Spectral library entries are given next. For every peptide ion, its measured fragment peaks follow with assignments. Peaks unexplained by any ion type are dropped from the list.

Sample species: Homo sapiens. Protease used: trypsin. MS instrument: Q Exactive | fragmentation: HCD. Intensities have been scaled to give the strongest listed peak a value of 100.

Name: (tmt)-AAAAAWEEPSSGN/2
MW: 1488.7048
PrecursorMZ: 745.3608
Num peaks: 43
133.061 17 y(1)
145.061 1 internal SG
157.097 10 internal PS-CO
159.092 20 W immonium
167.081 11 internal PS-H2O
173.056 6 y(2)-NH3
185.092 12 internal PS
190.082 10 y(2)
214.082 5 internal SSG-H2O
230.170 27 intact tag
232.093 2 internal SSG
241.082 1 internal EE-H2O
254.113 14 internal PSS-H2O
258.124 1 internal AW
259.092 4 internal EE
259.104 3 y(3)-H2O
260.087 2 y(3)-NH3
272.124 5 internal PSS
273.212 5 a(1)
277.114 13 y(3)
301.207 16 b(1)
316.129 4 internal WE
329.145 5 internal PSSG
344.249 6 a(2)
346.136 5 y(4)-H2O
347.118 1 y(4)-NH3
364.146 6 y(4)
372.244 23 b(2)
415.286 7 a(3)
443.188 4 y(5)-H2O
443.281 42 b(3)
444.172 10 y(5)-NH3
461.199 40 y(5)
486.323 7 a(4)
514.318 74 b(4)
557.360 10 a(5)
585.356 100 b(5)
743.440 17 a(6)
771.434 27 b(6)
872.481 7 a(7)
900.477 38 b(7)
1001.525 5 a(8)
1029.519 25 b(8)
Estimated confidence: 99%

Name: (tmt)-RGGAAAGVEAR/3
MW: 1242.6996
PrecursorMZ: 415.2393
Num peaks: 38
157.097 10 internal GV
158.093 35 y(1)-NH3
175.119 73 y(1)
193.640 3 b(1)²⁺
213.638 2 b(2)-NH3²⁺
228.135 3 internal AGV
229.119 3 internal VE
229.130 13 y(2)-NH3
230.171 25 intact tag
246.156 100 y(2)
250.661 3 b(3)²⁺
286.179 10 b(4)²⁺
321.697 13 b(5)²⁺
357.216 16 b(6)²⁺
375.199 37 y(3)
385.727 67 b(7)²⁺
386.271 2 b(1)
426.266 9 b(2)-NH3
435.262 36 b(8)²⁺
474.268 11 y(4)
483.287 39 b(3)-NH3
499.783 34 b(9)²⁺
531.289 63 y(5)
543.356 4 a(4)
554.325 56 b(4)-NH3
571.351 10 b(4)
602.326 47 y(6)
614.392 9 a(5)
625.363 32 b(5)-NH3
642.387 11 b(5)
673.362 13 y(7)
696.399 8 b(6)-NH3
742.452 8 a(7)
753.422 13 b(7)-NH3
770.449 64 b(7)
841.516 15 a(8)
858.441 11 y(10)
869.516 9 b(8)
Estimated confidence: 99%

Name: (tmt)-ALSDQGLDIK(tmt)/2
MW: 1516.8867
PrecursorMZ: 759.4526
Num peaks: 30
230.171 100 intact tag
244.093 2 internal DQ
273.213 22 a(1)
301.208 51 b(1)
359.249 1 y(1)-NH3
376.276 50 y(1)
386.296 11 a(2)
414.200 1 internal DQGL
414.292 27 b(2)
473.330 6 a(3)
489.361 84 y(2)
501.324 12 b(3)
604.387 19 y(3)
616.351 59 b(4)
716.411 2 a(5)
717.471 3 y(4)
744.410 16 b(5)
750.446 7 precursor-H2O²⁺
774.493 15 y(5)
801.431 17 b(6)
884.538 6 y(6)-H2O
885.524 12 y(6)-NH3
902.554 18 y(6)
914.515 9 b(7)
1011.532 2 b(8)-H2O
1017.581 7 y(7)
1029.543 62 b(8)
1104.615 14 y(8)
1142.626 9 b(9)
1217.699 9 y(9)
Estimated confidence: 99%

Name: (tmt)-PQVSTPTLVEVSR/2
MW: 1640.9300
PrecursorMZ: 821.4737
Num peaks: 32
158.092 12 y(1)-NH3
175.119 44 y(1)
230.170 100 intact tag
244.140 3 y(2)-H2O
245.124 18 y(2)-NH3
262.151 12 y(2)
312.191 4 internal PTL
342.202 3 internal LVE
344.192 4 y(3)-NH3
361.218 24 y(3)
427.286 16 a(2)
455.281 44 b(2)
490.258 13 y(4)
526.356 22 a(3)
554.350 22 b(3)
589.329 6 y(5)
641.381 23 b(4)
724.418 4 b(5)-H2O
742.429 38 b(5)
812.465 24 precursor-H2O²⁺
900.516 27 y(8)
922.521 10 b(7)-H2O
940.529 16 b(7)
1025.614 3 a(8)
1035.597 3 b(8)-H2O
1053.616 17 b(8)
1088.593 34 y(10)
1152.680 4 b(9)
1187.670 23 y(11)
1281.727 12 b(10)
1315.723 4 y(12)
1467.811 4 b(12)
Estimated confidence: 99%

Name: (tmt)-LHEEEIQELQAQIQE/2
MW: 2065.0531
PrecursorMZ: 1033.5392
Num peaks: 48
200.103 20 internal QA
214.155 6 internal IQ-CO
230.170 16 intact tag
242.150 33 internal IQ
258.108 31 y(2)-H2O
259.092 1 y(2)-NH3
313.187 7 internal LQA
315.259 5 a(1)
328.161 9 internal QAQ
343.254 14 b(1)
371.192 21 y(3)-H2O
441.246 4 internal LQAQ
442.229 1 internal ELQA
452.318 3 a(2)
480.313 22 b(2)
525.194 4 internal HEEE
545.791 6 b(7)-H2O²⁺
554.795 48 b(7)²⁺
570.288 1 y(5)-H2O
581.359 4 a(3)
609.355 18 b(3)
610.310 3 b(8)-H2O²⁺
610.805 10 b(8)-NH3²⁺
619.316 100 b(8)²⁺
666.852 3 b(9)-H2O²⁺
675.859 17 b(9)²⁺
710.404 6 a(4)
730.880 3 b(10)-H2O²⁺
738.399 25 b(4)
739.886 6 b(10)²⁺
775.408 7 b(11)²⁺
775.907 7 b(11)²⁺ isotope
839.445 14 a(5)
867.441 74 b(5)
952.531 10 a(6)
962.514 4 b(6)-H2O
980.525 57 b(6)
1080.589 5 a(7)
1108.582 36 b(7)
1209.631 5 a(8)
1219.618 3 b(8)-H2O
1237.626 42 b(8)
1322.715 5 a(9)
1350.710 20 b(9)
1478.770 11 b(10)
1549.800 3 b(11)
1550.806 4 b(11) isotope
1677.859 2 b(12)
Estimated confidence: 90%